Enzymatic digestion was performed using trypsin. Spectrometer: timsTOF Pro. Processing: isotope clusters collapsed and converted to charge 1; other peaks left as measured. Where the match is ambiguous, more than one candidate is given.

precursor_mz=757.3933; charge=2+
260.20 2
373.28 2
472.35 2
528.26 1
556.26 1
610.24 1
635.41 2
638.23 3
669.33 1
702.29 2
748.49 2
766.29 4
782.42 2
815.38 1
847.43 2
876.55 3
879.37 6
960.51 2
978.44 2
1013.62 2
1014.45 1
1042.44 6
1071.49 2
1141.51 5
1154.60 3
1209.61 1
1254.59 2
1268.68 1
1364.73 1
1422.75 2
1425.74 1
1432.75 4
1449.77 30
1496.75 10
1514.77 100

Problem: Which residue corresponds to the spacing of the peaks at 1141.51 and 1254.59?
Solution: Subtraction gives 113.08, which matches the residue mass of leucine or isoleucine (L/I) (113.08).

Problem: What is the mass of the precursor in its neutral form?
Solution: Taking the proton mass 1.00728 off the m/z and then multiplying by 2 gives 1512.772 Da.

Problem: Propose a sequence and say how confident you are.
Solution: (pyro)-QNM(ox)QHQLYVILK
Posterior probability: 99%

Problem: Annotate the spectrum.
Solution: 260.20 y_2, 373.28 y_3, 472.35 y_4, 610.24 a_5, 635.41 y_5, 638.23 b_5, 702.29 b_6-CH4SO, 748.49 y_6, 766.29 b_6, 815.38 b_7-CH4SO, 876.55 y_7, 879.37 b_7, 978.44 b_8-CH4SO, 1013.62 y_8, 1014.45 a_8, 1042.44 b_8, 1141.51 b_9, 1254.59 b_10

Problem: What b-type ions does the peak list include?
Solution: b5, b6, b7, b8, b9 and b10.

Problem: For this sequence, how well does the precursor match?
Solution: Referenced to the computed m/z of 757.3952, the error is -2.5 ppm.

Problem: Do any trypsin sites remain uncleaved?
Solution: Zero missed sites.

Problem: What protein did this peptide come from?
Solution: Centrosomal protein of 55 kDa (Cep55, Q8BT07), residues 370 to 381.